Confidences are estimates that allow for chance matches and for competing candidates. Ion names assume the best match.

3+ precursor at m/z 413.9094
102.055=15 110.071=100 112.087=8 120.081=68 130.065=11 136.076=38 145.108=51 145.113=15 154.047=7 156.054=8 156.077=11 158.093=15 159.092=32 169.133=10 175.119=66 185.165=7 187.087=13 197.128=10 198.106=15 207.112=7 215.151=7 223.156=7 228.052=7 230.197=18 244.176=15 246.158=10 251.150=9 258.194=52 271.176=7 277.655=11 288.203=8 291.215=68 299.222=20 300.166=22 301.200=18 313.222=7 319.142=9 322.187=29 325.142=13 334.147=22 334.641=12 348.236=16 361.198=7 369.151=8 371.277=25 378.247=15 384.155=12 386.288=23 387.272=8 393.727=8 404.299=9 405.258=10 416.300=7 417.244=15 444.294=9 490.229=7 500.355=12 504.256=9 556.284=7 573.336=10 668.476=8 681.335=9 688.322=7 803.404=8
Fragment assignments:
- immonium E, 102.055
- immonium H, 110.071
- immonium R-NH3, 112.087
- whole tag, 145.108
- y1-NH3, 158.093
- y1, 175.119
- b1, 244.176
- y4++, 277.655
- a3, 416.300
- y3, 417.244
- b3, 444.294
- b4, 573.336
Proposed peptides:
  (+144.10)-VSLELHIER (prob. 80%)

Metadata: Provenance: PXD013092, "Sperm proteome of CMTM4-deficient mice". The sample derives from Mus musculus. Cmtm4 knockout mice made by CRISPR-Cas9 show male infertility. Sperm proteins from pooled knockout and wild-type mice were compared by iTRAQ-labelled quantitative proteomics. Experimental condition: material: sperm; itraq mix: Cmtm4 knockout and wild type. Proteins were proteolysed with trypsin. Measurements were performed with Q Exactive as the instrument.